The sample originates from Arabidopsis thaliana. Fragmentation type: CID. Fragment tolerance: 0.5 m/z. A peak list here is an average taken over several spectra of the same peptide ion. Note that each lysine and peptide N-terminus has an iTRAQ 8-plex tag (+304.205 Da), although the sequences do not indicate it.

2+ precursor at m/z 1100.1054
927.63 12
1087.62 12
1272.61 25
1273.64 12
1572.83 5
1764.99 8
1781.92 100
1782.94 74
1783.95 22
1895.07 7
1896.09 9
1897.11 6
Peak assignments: y13+ at 1272.61, y18+ at 1781.92, b6+ at 927.63, y18-NH3+ at 1764.99, y13+ isotope at 1273.64, y18+ isotope at 1782.94
Best hit: IPIIADADTGGGNALNVQR
Match probability: 0.60